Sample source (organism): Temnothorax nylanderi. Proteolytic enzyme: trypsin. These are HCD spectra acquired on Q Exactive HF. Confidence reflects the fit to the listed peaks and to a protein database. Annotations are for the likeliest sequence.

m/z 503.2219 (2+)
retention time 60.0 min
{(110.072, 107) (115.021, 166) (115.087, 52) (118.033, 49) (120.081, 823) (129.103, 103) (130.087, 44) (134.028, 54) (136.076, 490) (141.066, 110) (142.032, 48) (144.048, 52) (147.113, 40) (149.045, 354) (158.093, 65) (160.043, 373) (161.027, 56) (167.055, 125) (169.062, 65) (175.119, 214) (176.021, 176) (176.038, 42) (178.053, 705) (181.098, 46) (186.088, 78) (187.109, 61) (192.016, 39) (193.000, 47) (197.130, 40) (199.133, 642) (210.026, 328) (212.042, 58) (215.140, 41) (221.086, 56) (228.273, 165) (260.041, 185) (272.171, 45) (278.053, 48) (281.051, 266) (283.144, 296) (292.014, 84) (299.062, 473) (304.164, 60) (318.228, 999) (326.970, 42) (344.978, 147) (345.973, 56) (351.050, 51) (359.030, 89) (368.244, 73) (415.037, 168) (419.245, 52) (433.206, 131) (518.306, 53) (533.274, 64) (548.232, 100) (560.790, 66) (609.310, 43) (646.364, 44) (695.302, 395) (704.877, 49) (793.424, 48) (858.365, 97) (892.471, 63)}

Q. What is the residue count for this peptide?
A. It has 7 residues.

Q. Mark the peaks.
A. 175.12: y1, 304.16: y2, 433.21: y3, 548.23: y4, 695.30: y5, 858.37: y6, 158.09: y1-17, 283.14: a2, 120.08: F immonium, 136.08: Y immonium

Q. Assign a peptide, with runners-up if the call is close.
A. FYFDEER
How sure: near certain, 99%

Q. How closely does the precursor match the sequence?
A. Taking 503.2193 as the calculated m/z, the error equals +5.3 ppm.